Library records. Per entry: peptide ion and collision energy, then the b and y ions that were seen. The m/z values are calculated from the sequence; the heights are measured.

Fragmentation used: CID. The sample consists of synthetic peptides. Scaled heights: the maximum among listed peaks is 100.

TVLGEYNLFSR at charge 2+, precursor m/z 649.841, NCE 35
201.123 : 7 = b2 / 262.151 : 6 = y2 / 314.207 : 7 = b3
371.229 : 2 = b4 / 409.219 : 14 = y3 / 500.271 : 7 = b5
522.303 : 5 = y4 / 549.783 : 100 = y9++ / 599.317 : 1 = y10++
636.346 : 9 = y5 / 663.335 : 2 = b6 / 777.378 : 2 = b7
799.410 : 22 = y6 / 890.462 : 5 = b8 / 928.452 : 7 = y7
985.474 : 40 = y8 / 1037.530 : 5 = b9 / 1098.558 : 38 = y9
1124.562 : 1 = b10

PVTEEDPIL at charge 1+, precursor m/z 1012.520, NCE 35
298.176 : 2 = b3 / 342.239 : 3 = y3 / 427.219 : 7 = b4
457.266 : 4 = y4 / 556.261 : 15 = b5 / 586.308 : 1 = y5
671.288 : 100 = b6 / 768.341 : 6 = b7 / 816.399 : 6 = y7
881.425 : 50 = b8

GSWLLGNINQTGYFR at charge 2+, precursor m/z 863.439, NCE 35
322.187 : 14 = y2 / 331.140 : 6 = b3 / 444.224 : 15 = b4
485.251 : 11 = y3 / 542.272 : 31 = y4 / 557.308 : 23 = b5
585.289 : 1 = y10++ / 614.330 : 7 = b6 / 641.831 : 5 = y11++
643.320 : 39 = y5 / 698.373 : 15 = y12++ / 728.373 : 6 = b7
771.378 : 19 = y6 / 791.412 : 14 = y13++ / 841.457 : 26 = b8
885.421 : 85 = y7 / 955.500 : 4 = b9 / 998.505 : 22 = y8
1083.558 : 14 = b10 / 1112.548 : 26 = y9 / 1169.570 : 100 = y10
1184.606 : 12 = b11 / 1241.627 : 5 = b12 / 1282.654 : 31 = y11
1395.738 : 3 = y12 / 1404.691 : 10 = b13 / 1551.759 : 5 = b14

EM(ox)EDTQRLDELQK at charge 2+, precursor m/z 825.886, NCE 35
275.171 : 6 = y2 / 388.255 : 35 = y3 / 517.298 : 94 = y4
565.812 : 53 = y9++ / 567.740 : 6 = b9++ / 623.325 : 24 = y10++
632.325 : 18 = y5 / 687.847 : 18 = y11++ / 688.804 : 6 = b11++
745.409 : 18 = y6 / 752.833 : 18 = b12++ / 761.364 : 59 = y12++
901.510 : 12 = y7 / 1019.446 : 12 = b8 / 1130.616 : 47 = y9
1134.473 : 100 = b9 / 1245.643 : 47 = y10 / 1263.516 : 35 = b10
1374.686 : 6 = y11 / 1376.600 : 35 = b11 / 1504.658 : 29 = b12

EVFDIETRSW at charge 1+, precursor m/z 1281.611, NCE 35
448.230 : 2 = y3 / 491.214 : 1 = b4 / 549.278 : 41 = y4
678.321 : 3 = y5 / 791.405 : 100 = y6 / 906.432 : 6 = y7
990.489 : 18 = b8 / 1053.500 : 2 = y8 / 1077.521 : 14 = b9
1152.568 : 17 = y9

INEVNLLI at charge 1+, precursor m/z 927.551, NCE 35
456.245 : 8 = b4 / 570.288 : 8 = b5 / 683.372 : 22 = b6
796.456 : 100 = b7

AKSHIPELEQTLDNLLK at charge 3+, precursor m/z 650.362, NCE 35
260.197 : 4 = y2 / 358.221 : 1 = y6++ / 373.281 : 3 = y3
382.208 : 3 = b7++ / 408.745 : 3 = y7++ / 424.230 : 6 = b4
438.751 : 15 = b8++ / 472.774 : 6 = y8++ / 487.324 : 12 = y4
503.272 : 35 = b9++ / 537.314 : 60 = b5 / 567.301 : 41 = b10++
593.838 : 5 = y10++ / 602.351 : 26 = y5 / 617.825 : 37 = b11++
634.367 : 6 = b6 / 674.367 : 15 = b12++ / 706.885 : 100 = y12++
715.435 : 36 = y6 / 731.880 : 12 = b13++ / 763.410 : 18 = b7
788.902 : 6 = b14++ / 816.483 : 38 = y7 / 831.957 : 3 = y14++
845.444 : 18 = b15++ / 875.473 : 9 = y15++ / 876.494 : 14 = b8
901.986 : 33 = b16++ / 944.541 : 20 = y8 / 1005.536 : 12 = b9
1073.584 : 6 = y9 / 1133.595 : 2 = b10 / 1186.668 : 3 = y10

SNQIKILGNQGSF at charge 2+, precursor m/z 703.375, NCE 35
202.082 : 2 = b2 / 253.118 : 1 = y2 / 310.140 : 4 = y3
330.141 : 13 = b3 / 438.198 : 10 = y4 / 443.225 : 23 = b4
538.809 : 4 = y10++ / 548.809 : 5 = b10++ / 552.241 : 17 = y5
571.320 : 7 = b5 / 577.320 : 13 = b11++ / 602.838 : 22 = y11++
609.263 : 86 = y6 / 620.836 : 41 = b12++ / 659.859 : 6 = y12++
684.404 : 38 = b6 / 722.347 : 23 = y7 / 797.488 : 100 = b7
835.431 : 16 = y8 / 854.509 : 22 = b8 / 963.526 : 40 = y9
968.552 : 14 = b9 / 1076.610 : 12 = y10 / 1096.611 : 16 = b10
1153.632 : 4 = b11 / 1204.668 : 2 = y11

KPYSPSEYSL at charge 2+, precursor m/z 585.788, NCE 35
219.134 : 33 = y2 / 226.155 : 3 = b2 / 382.197 : 18 = y3
389.218 : 11 = b3 / 476.250 : 48 = b4 / 511.240 : 58 = y4
520.240 : 100 = b9++ / 573.303 : 1 = b5 / 660.335 : 5 = b6
695.325 : 20 = y6 / 782.357 : 12 = y7 / 789.378 : 45 = b7
945.420 : 4 = y8 / 952.441 : 81 = b8 / 1039.473 : 31 = b9